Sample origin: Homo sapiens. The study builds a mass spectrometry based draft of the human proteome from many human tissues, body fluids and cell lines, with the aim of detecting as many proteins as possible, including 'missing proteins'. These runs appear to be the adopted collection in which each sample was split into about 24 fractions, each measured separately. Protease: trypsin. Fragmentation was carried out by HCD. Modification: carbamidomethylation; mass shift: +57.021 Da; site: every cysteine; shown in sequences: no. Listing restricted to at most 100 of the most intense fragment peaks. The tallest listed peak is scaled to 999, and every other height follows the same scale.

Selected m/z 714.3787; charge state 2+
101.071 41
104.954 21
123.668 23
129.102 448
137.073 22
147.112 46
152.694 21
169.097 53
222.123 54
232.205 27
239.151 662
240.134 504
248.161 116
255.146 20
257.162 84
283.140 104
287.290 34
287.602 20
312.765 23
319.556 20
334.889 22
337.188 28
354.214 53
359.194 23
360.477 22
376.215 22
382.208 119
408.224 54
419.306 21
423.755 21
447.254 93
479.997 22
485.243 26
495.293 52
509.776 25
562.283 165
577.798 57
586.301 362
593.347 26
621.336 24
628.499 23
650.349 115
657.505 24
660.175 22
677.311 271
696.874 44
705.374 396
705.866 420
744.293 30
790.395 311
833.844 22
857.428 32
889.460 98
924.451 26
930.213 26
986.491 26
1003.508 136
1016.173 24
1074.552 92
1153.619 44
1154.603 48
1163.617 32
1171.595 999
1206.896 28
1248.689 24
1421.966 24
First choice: QKPANVLN[Deamidated]DAQTK (prob. 99%)
Mods: deamidation on N8 | Monoisotopic mass: 1426.7416 Da | Error: +0.9 ppm | Intensity explained: 86% | Bond coverage: 12 of 12 | Protein match: Thyroglobulin (TG, P01266) | Location: 2456-2468 | Taxon: Homo sapiens | Observed mass: 1426.743 Da | Residues the ladder does not order: none
What each peak is: 101.071: a1; 129.102: y1-H2O; 147.112: y1; 169.097: internal PA; 239.151: b2-H2O; 240.134: b2-NH3; 248.161: y2; 257.162: b2; 283.140: internal PAN; 337.188: b3-NH3; 354.214: b3; 359.194: y3-NH3; 376.215: y3; 382.208: internal PANV; 408.224: b4-NH3; 447.254: y4; 495.293: internal PANVL; 562.283: y5; 586.301: y11(2+); 621.336: b6-NH3; 650.349: y12(2+); 677.311: y6; 705.374: parent-H2O(2+); 705.866: parent-NH3(2+); 790.395: y7; 889.460: y8; 986.491: y9-NH3; 1003.508: y9; 1074.552: y10; 1171.595: y11